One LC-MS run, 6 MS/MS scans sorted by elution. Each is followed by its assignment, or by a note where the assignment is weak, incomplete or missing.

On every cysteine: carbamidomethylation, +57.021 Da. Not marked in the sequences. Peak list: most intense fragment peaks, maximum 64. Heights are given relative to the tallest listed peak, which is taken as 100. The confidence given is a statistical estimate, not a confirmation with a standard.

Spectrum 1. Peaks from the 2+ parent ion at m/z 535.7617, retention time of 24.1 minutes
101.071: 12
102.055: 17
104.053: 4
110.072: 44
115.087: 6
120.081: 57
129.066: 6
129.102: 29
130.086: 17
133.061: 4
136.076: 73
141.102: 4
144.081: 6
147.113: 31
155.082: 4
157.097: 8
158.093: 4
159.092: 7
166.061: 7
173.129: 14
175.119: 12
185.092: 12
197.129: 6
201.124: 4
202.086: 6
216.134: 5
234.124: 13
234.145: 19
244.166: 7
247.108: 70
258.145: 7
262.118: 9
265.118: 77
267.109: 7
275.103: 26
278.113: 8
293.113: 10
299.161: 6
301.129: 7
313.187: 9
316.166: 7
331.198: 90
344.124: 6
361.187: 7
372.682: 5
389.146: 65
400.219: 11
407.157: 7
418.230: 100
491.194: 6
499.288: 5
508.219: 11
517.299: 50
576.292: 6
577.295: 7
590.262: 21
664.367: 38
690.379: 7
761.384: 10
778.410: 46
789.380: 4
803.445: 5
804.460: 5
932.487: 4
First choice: EYNFVSPSK (99%)
Bonds covered: 7 of 8
Neutral mass: 1069.509 Da
What each peak is:
101.071: 12 = none
102.055: 17 = a1
104.053: 4 = none
110.072: 44 = none
115.087: 6 = none
120.081: 57 = imm F
129.066: 6 = none
129.102: 29 = y1-H2O
130.086: 17 = y1-NH3
133.061: 4 = none
136.076: 73 = imm Y
141.102: 4 = none
144.081: 6 = none
147.113: 31 = y1
155.082: 4 = none
157.097: 8 = internal-SP-CO
158.093: 4 = none
159.092: 7 = none
166.061: 7 = none
173.129: 14 = none
175.119: 12 = none
185.092: 12 = internal-SP
197.129: 6 = none
201.124: 4 = none
202.086: 6 = none
216.134: 5 = y2-H2O
234.124: 13 = internal-NF-CO
234.145: 19 = y2
244.166: 7 = none
247.108: 70 = none
258.145: 7 = none
262.118: 9 = internal-NF
265.118: 77 = a2
267.109: 7 = none
275.103: 26 = b2-H2O
278.113: 8 = internal-YN
293.113: 10 = b2
299.161: 6 = none
301.129: 7 = none
313.187: 9 = y3-H2O
316.166: 7 = none
331.198: 90 = y3
344.124: 6 = none
361.187: 7 = internal-NFV
372.682: 5 = none
389.146: 65 = b3-H2O
400.219: 11 = y4-H2O
407.157: 7 = b3
418.230: 100 = y4
491.194: 6 = none
499.288: 5 = y5-H2O
508.219: 11 = none
517.299: 50 = y5
576.292: 6 = none
577.295: 7 = none
590.262: 21 = none
664.367: 38 = y6
690.379: 7 = none
761.384: 10 = y7-NH3
778.410: 46 = y7
789.380: 4 = none
803.445: 5 = none
804.460: 5 = none
932.487: 4 = none

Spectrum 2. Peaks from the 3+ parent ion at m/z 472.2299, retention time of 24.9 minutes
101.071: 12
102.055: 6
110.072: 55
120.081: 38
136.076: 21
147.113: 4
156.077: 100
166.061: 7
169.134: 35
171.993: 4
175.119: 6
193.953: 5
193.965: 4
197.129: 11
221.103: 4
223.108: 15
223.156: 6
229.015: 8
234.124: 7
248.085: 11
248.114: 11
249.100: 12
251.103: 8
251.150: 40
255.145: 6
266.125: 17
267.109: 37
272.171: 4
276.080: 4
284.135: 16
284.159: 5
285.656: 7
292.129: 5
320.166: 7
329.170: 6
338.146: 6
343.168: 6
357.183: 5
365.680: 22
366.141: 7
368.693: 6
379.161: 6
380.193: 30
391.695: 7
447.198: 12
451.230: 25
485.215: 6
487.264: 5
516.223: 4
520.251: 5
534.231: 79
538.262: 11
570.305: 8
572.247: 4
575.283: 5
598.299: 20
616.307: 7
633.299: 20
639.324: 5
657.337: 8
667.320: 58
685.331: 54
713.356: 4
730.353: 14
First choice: LHEAFSPVSYQH (99%)
Bonds covered: 10 of 11
Protein's organism: Homo sapiens
Neutral mass: 1413.668 Da
What each peak is:
101.071: 12 = imm Q
102.055: 6 = imm E
110.072: 55 = imm H
120.081: 38 = imm F
136.076: 21 = imm Y
147.113: 4 = none
156.077: 100 = y1
166.061: 7 = none
169.134: 35 = internal-PV-CO
171.993: 4 = none
175.119: 6 = none
193.953: 5 = none
193.965: 4 = none
197.129: 11 = internal-PV
221.103: 4 = none
223.108: 15 = internal-SY-CO
223.156: 6 = a2
229.015: 8 = none
234.124: 7 = none
248.085: 11 = none
248.114: 11 = none
249.100: 12 = none
251.103: 8 = internal-SY
251.150: 40 = b2
255.145: 6 = none
266.125: 17 = y2-H2O
267.109: 37 = y2-NH3
272.171: 4 = none
276.080: 4 = none
284.135: 16 = y2
284.159: 5 = internal-SPV
285.656: 7 = none
292.129: 5 = internal-YQ
320.166: 7 = none
329.170: 6 = none
338.146: 6 = internal-HEA
343.168: 6 = b6²⁺
357.183: 5 = none
365.680: 22 = y6²⁺
366.141: 7 = none
368.693: 6 = none
379.161: 6 = internal-SYQ
380.193: 30 = b3
391.695: 7 = b7²⁺
447.198: 12 = y3
451.230: 25 = b4
485.215: 6 = internal-HEAF
487.264: 5 = none
516.223: 4 = y4-H2O
520.251: 5 = none
534.231: 79 = y4
538.262: 11 = none
570.305: 8 = a5
572.247: 4 = none
575.283: 5 = internal-PVSYQ
598.299: 20 = b5
616.307: 7 = none
633.299: 20 = y5
639.324: 5 = none
657.337: 8 = a6
667.320: 58 = b6-H2O
685.331: 54 = b6
713.356: 4 = none
730.353: 14 = y6

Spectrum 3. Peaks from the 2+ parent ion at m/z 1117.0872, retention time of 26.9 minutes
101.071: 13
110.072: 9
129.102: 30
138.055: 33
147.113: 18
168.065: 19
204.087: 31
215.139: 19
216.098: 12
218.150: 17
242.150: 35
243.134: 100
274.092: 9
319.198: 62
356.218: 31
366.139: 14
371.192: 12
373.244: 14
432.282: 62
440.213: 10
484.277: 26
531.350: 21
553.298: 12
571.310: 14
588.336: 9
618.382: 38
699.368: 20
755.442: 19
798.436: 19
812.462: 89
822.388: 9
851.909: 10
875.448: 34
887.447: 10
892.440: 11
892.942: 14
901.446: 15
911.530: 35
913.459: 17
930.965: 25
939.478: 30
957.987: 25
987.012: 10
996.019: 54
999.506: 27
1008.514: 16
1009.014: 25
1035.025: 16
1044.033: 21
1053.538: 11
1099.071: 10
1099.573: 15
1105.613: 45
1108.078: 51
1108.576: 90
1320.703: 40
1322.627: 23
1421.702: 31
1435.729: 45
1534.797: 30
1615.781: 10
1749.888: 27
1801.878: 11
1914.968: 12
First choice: LEIQSQVDSQHVGHSVLTAKG (75%); or LEIQSQVDSQHGVHSVLTAKG (15%)
Two adjacent residues could be the other way round.
Neutral mass: 2232.160 Da
What each peak is for the first candidate:
101.071: 13 = imm Q
110.072: 9 = imm H
129.102: 30 = none
138.055: 33 = none
147.113: 18 = none
168.065: 19 = none
204.087: 31 = none
215.139: 19 = a2
216.098: 12 = internal-QS
218.150: 17 = none
242.150: 35 = internal-IQ
243.134: 100 = b2
274.092: 9 = none
319.198: 62 = none
356.218: 31 = b3
366.139: 14 = none
371.192: 12 = internal-EIQ
373.244: 14 = none
432.282: 62 = none
440.213: 10 = none
484.277: 26 = b4
531.350: 21 = none
553.298: 12 = b5-H2O
571.310: 14 = b5
588.336: 9 = none
618.382: 38 = none
699.368: 20 = b6
755.442: 19 = none
798.436: 19 = b7
812.462: 89 = y8
822.388: 9 = none
851.909: 10 = none
875.448: 34 = y17²⁺
887.447: 10 = none
892.440: 11 = none
892.942: 14 = none
901.446: 15 = none
911.530: 35 = none
913.459: 17 = b8
930.965: 25 = y18-NH3²⁺
939.478: 30 = y18²⁺
957.987: 25 = none
987.012: 10 = y19-H2O²⁺
996.019: 54 = y19²⁺
999.506: 27 = none
1008.514: 16 = none
1009.014: 25 = none
1035.025: 16 = none
1044.033: 21 = none
1053.538: 11 = none
1099.071: 10 = none
1099.573: 15 = none
1105.613: 45 = y11
1108.078: 51 = prec-H2O²⁺
1108.576: 90 = prec-NH3²⁺
1320.703: 40 = y13
1322.627: 23 = none
1421.702: 31 = b13
1435.729: 45 = y14
1534.797: 30 = y15
1615.781: 10 = none
1749.888: 27 = y17
1801.878: 11 = none
1914.968: 12 = none

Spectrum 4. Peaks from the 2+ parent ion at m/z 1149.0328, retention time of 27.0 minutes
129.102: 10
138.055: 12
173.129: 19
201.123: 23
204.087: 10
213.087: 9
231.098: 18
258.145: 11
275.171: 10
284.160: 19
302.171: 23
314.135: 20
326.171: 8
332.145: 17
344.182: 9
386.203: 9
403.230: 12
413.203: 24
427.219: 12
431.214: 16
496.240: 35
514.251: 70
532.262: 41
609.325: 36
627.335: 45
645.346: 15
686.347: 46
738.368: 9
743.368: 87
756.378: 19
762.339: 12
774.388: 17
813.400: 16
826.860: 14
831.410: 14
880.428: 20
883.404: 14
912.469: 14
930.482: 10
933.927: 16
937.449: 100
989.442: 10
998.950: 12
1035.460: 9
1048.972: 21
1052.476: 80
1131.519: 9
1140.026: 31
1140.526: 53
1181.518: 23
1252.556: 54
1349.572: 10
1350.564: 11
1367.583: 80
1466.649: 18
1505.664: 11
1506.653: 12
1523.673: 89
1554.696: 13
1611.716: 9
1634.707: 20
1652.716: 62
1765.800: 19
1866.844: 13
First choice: SLTETIEGVDAEDGHGPGEQQK (99%)
Bonds covered: 18 of 21
Protein's organism: Homo sapiens
Neutral mass: 2296.051 Da
What each peak is:
129.102: 10 = y1-H2O
138.055: 12 = none
173.129: 19 = a2
201.123: 23 = b2
204.087: 10 = none
213.087: 9 = internal-TE-H2O
231.098: 18 = internal-TE
258.145: 11 = y2-NH3
275.171: 10 = y2
284.160: 19 = b3-H2O
302.171: 23 = b3
314.135: 20 = internal-TET-H2O
326.171: 8 = internal-LTE-H2O
332.145: 17 = internal-TET
344.182: 9 = internal-LTE
386.203: 9 = y3-NH3
403.230: 12 = y3
413.203: 24 = b4-H2O
427.219: 12 = none
431.214: 16 = b4
496.240: 35 = none
514.251: 70 = b5-H2O
532.262: 41 = b5
609.325: 36 = none
627.335: 45 = b6-H2O
645.346: 15 = b6
686.347: 46 = y6
738.368: 9 = none
743.368: 87 = y7
756.378: 19 = b7-H2O
762.339: 12 = y15²⁺
774.388: 17 = b7
813.400: 16 = b8-H2O
826.860: 14 = y16²⁺
831.410: 14 = b8
880.428: 20 = y8
883.404: 14 = b18²⁺
912.469: 14 = b9-H2O
930.482: 10 = b9
933.927: 16 = y18²⁺
937.449: 100 = y9
989.442: 10 = y19-H2O²⁺
998.950: 12 = none
1035.460: 9 = none
1048.972: 21 = y20²⁺
1052.476: 80 = y10
1131.519: 9 = none
1140.026: 31 = prec-H2O²⁺
1140.526: 53 = prec-NH3²⁺
1181.518: 23 = y11
1252.556: 54 = y12
1349.572: 10 = y13-H2O
1350.564: 11 = y13-NH3
1367.583: 80 = y13
1466.649: 18 = y14
1505.664: 11 = y15-H2O
1506.653: 12 = y15-NH3
1523.673: 89 = y15
1554.696: 13 = b15
1611.716: 9 = b16
1634.707: 20 = y16-H2O
1652.716: 62 = y16
1765.800: 19 = b18
1866.844: 13 = y18

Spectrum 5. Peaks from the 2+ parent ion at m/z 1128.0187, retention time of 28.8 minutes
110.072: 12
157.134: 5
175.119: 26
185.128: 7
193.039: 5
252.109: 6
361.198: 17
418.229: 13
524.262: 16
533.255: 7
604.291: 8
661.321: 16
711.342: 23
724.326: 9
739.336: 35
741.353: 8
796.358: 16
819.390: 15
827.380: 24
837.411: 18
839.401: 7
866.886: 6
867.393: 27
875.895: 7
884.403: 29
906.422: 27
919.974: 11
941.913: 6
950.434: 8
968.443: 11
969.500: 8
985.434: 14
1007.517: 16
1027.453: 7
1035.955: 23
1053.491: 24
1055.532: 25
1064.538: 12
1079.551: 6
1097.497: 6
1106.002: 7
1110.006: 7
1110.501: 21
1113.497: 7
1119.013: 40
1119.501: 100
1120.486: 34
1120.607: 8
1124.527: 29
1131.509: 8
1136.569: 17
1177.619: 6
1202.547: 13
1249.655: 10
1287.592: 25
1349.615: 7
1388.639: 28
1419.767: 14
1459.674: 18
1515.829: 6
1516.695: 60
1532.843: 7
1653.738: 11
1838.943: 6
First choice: ALTSDNHGATYAFSGTHYWR (99%)
Bonds covered: 17 of 19
Protein's organism: Homo sapiens
Neutral mass: 2254.023 Da
What each peak is:
110.072: 12 = imm H
157.134: 5 = a2
175.119: 26 = y1
185.128: 7 = b2
193.039: 5 = none
252.109: 6 = internal-NH
361.198: 17 = y2
418.229: 13 = none
524.262: 16 = y3
533.255: 7 = none
604.291: 8 = none
661.321: 16 = y4
711.342: 23 = a7
724.326: 9 = none
739.336: 35 = b7
741.353: 8 = none
796.358: 16 = b8
819.390: 15 = y6
827.380: 24 = y14²⁺
837.411: 18 = none
839.401: 7 = a9
866.886: 6 = none
867.393: 27 = b9
875.895: 7 = y15-NH3²⁺
884.403: 29 = y15²⁺
906.422: 27 = y7
919.974: 11 = none
941.913: 6 = y16²⁺
950.434: 8 = b10-H2O
968.443: 11 = b10
969.500: 8 = none
985.434: 14 = y17²⁺
1007.517: 16 = none
1027.453: 7 = none
1035.955: 23 = y18²⁺
1053.491: 24 = y8
1055.532: 25 = none
1064.538: 12 = none
1079.551: 6 = none
1097.497: 6 = none
1106.002: 7 = none
1110.006: 7 = none
1110.501: 21 = none
1113.497: 7 = b11-H2O
1119.013: 40 = prec-H2O²⁺
1119.501: 100 = prec-NH3²⁺
1120.486: 34 = none
1120.607: 8 = none
1124.527: 29 = y9
1131.509: 8 = b11
1136.569: 17 = none
1177.619: 6 = none
1202.547: 13 = b12
1249.655: 10 = none
1287.592: 25 = y10
1349.615: 7 = b13
1388.639: 28 = y11
1419.767: 14 = none
1459.674: 18 = y12
1515.829: 6 = none
1516.695: 60 = y13
1532.843: 7 = none
1653.738: 11 = none
1838.943: 6 = none

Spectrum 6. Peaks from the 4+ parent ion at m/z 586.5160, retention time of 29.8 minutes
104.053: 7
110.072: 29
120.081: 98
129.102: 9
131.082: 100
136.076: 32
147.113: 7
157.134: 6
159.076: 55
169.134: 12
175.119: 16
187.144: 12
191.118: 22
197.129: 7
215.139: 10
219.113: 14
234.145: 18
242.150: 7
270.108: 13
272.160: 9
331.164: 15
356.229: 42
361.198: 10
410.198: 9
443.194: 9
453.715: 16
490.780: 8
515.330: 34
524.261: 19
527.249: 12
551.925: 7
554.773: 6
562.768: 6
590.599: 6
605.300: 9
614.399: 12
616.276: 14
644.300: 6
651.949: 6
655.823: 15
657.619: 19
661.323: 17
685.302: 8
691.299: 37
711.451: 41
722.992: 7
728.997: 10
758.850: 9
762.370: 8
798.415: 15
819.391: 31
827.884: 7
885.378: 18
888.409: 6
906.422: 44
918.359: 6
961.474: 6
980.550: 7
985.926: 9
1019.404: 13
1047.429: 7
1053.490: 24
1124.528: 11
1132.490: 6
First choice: SALTSDN[Deamidated]HGATYAFSGTHYWR (99%)
Bonds covered: 15 of 20
Protein's organism: Homo sapiens
Neutral mass: 2342.035 Da
What each peak is:
104.053: 7 = none
110.072: 29 = imm H
120.081: 98 = imm F
129.102: 9 = none
131.082: 100 = a2
136.076: 32 = imm Y
147.113: 7 = none
157.134: 6 = none
159.076: 55 = b2
169.134: 12 = none
175.119: 16 = y1
187.144: 12 = internal-LT-CO
191.118: 22 = internal-AF-CO
197.129: 7 = internal-LT-H2O
215.139: 10 = internal-LT
219.113: 14 = internal-AF
234.145: 18 = none
242.150: 7 = none
270.108: 13 = none
272.160: 9 = b3
331.164: 15 = y4²⁺
356.229: 42 = none
361.198: 10 = y2
410.198: 9 = y6²⁺
443.194: 9 = none
453.715: 16 = y7²⁺
490.780: 8 = none
515.330: 34 = none
524.261: 19 = y3
527.249: 12 = y8²⁺
551.925: 7 = y14³⁺
554.773: 6 = none
562.768: 6 = y9²⁺
590.599: 6 = none
605.300: 9 = none
614.399: 12 = none
616.276: 14 = none
644.300: 6 = y10²⁺
651.949: 6 = none
655.823: 15 = none
657.619: 19 = y17³⁺
661.323: 17 = y4
685.302: 8 = none
691.299: 37 = y18³⁺
711.451: 41 = none
722.992: 7 = none
728.997: 10 = y19³⁺
758.850: 9 = y13²⁺
762.370: 8 = y5
798.415: 15 = none
819.391: 31 = y6
827.884: 7 = none
885.378: 18 = none
888.409: 6 = y7-H2O
906.422: 44 = y7
918.359: 6 = none
961.474: 6 = none
980.550: 7 = none
985.926: 9 = y17²⁺
1019.404: 13 = none
1047.429: 7 = none
1053.490: 24 = y8
1124.528: 11 = y9
1132.490: 6 = none

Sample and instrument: This one is from Homo sapiens. Recorded for this sample: material: blood plasma. The peptide ions were fragmented by HCD.